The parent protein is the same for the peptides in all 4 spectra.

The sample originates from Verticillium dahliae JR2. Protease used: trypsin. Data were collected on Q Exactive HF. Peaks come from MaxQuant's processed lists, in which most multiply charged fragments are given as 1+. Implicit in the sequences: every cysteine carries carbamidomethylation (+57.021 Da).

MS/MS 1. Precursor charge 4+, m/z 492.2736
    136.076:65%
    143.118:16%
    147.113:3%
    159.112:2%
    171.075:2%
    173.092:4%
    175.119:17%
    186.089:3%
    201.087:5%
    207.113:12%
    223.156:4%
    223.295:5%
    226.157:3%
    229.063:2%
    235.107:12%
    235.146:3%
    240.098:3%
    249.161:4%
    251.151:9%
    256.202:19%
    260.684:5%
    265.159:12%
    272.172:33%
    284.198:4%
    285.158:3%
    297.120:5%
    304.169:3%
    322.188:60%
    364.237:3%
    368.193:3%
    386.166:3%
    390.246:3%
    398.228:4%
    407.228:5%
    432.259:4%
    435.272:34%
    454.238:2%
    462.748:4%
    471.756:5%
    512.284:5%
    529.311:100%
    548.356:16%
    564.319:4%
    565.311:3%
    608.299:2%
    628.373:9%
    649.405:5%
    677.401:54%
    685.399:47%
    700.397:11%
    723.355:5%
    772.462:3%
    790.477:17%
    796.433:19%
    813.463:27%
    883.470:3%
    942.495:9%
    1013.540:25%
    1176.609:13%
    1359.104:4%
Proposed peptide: ALHIIELYAEQGVPKER - very strong
Peak assignments: imm Y at 136.076 | int AE-CO at 173.092 | y1 at 175.119 | int QG at 186.089 | int AE at 201.087 | int YA-CO at 207.113 | int LH-CO at 223.156 | int PK at 226.157 | int YA at 235.107 | int LH at 251.151 | y4(2+) at 265.159 | int QGV at 285.158 | b3 at 322.188 | int LHI at 364.237 | int AEQG at 386.166 | y7-H2O(2+) at 398.228 | y7(2+) at 407.228 | y3 at 432.259 | b4 at 435.272 | y8-H2O(2+) at 462.748 | y8(2+) at 471.756 | y4-NH3 at 512.284 | y4 at 529.311 | b5 at 548.356 | y5 at 628.373 | a6 at 649.405 | b6 at 677.401 | y6 at 685.399 | b7 at 790.477 | y7-NH3 at 796.433 | y7 at 813.463 | y8 at 942.495 | y9 at 1013.540 | y10 at 1176.609

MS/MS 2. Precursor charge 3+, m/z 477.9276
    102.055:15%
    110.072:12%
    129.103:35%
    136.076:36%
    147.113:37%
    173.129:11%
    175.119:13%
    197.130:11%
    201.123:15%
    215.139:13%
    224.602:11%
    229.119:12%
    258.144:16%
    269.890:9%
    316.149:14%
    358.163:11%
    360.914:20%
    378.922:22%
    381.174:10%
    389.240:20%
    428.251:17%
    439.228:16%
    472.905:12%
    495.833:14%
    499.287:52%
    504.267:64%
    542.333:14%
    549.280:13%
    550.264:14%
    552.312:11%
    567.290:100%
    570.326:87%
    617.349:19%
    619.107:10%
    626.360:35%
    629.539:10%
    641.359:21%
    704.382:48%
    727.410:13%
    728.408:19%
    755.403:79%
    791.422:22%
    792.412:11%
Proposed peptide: KLDAAAASSLDLEK - very strong
Peak assignments: imm E at 102.055 | y1-H2O at 129.103 | y1 at 147.113 | int SL-CO at 173.129 | int SL at 201.123 | int LD at 229.119 | y2-H2O at 258.144 | int SLD at 316.149 | int DLE at 358.163 | y3 at 389.240 | b4 at 428.251 | b5 at 499.287 | y4 at 504.267 | a6 at 542.333 | b6-H2O at 552.312 | b6 at 570.326 | y5 at 617.349 | b7 at 641.359 | y6 at 704.382 | y7 at 791.422

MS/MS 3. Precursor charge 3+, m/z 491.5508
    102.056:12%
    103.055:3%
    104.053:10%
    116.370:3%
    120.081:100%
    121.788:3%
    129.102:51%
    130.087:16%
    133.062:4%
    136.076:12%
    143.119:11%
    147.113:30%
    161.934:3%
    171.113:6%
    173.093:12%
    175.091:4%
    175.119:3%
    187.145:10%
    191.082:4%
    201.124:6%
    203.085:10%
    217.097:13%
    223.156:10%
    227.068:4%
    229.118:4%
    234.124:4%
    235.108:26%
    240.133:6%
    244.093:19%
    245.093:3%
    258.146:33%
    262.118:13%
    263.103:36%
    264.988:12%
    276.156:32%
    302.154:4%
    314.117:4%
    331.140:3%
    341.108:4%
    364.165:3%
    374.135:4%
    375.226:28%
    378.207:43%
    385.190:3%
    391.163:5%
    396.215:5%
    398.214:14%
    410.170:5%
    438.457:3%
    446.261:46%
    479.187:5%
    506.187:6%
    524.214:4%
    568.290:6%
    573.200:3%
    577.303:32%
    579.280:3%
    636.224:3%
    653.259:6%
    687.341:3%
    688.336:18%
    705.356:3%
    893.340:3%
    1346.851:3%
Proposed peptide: FDFNEDQMAVEK - very strong
Peak assignments: imm E at 102.056 | imm M at 104.053 | imm F at 120.081 | y1-H2O at 129.102 | y1-NH3 at 130.087 | int AV-CO at 143.119 | y1 at 147.113 | int AV at 171.113 | int MA-CO at 175.091 | int VE-CO at 201.124 | int MA at 203.085 | int VE at 229.118 | int FN-CO at 234.124 | a2 at 235.108 | int NE at 244.093 | b2-H2O at 245.093 | y2-H2O at 258.146 | int FN at 262.118 | b2 at 263.103 | y2 at 276.156 | int MAV at 302.154 | y3 at 375.226 | int FNE at 391.163 | b3 at 410.170 | y4 at 446.261 | int DFNE at 506.187 | b4 at 524.214 | y5 at 577.303 | b5-NH3 at 636.224 | b5 at 653.259 | y6-NH3 at 688.336 | y6 at 705.356

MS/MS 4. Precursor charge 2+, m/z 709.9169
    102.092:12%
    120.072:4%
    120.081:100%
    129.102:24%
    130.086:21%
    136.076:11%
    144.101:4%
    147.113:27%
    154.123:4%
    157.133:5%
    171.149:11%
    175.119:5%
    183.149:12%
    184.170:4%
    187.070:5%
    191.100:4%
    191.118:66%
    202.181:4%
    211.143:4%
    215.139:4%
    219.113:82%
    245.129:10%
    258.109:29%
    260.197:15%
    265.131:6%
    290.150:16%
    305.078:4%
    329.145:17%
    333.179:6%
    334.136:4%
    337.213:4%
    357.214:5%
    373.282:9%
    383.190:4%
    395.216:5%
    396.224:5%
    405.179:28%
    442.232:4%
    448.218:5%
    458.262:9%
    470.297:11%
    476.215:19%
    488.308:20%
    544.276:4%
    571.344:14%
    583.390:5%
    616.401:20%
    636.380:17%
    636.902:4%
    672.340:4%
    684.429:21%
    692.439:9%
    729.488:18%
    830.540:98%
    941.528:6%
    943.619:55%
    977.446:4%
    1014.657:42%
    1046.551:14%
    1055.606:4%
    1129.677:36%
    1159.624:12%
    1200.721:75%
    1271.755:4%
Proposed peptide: FAADAITLKDIIK - very strong
Peak assignments: imm F at 120.081 | y1-H2O at 129.102 | y1-NH3 at 130.086 | y1 at 147.113 | int AD at 187.070 | a2 at 191.118 | int IT at 215.139 | b2 at 219.113 | int AAD at 258.109 | y2 at 260.197 | b3 at 290.150 | int AADA at 329.145 | int LKD at 357.214 | y3 at 373.282 | b4 at 405.179 | a5 at 448.218 | int TLKD at 458.262 | y4-H2O at 470.297 | b5 at 476.215 | y4 at 488.308 | y5 at 616.401 | y12(2+) at 636.380 | b7-H2O at 672.340 | y6 at 729.488 | y7 at 830.540 | y8 at 943.619 | y9 at 1014.657 | b10 at 1046.551 | y10 at 1129.677 | y11 at 1200.721 | y12 at 1271.755

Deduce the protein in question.
Transaldolase (BJF96_g5255, A0A444RSW9).

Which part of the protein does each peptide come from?
ALHIIELYAEQGVPKER (113-129), KLDAAAASSLDLEK (263-276), FDFNEDQMAVEK (288-299), FAADAITLKDIIK (307-319).

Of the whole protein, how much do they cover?
A total of 56 of 324 residues (17%).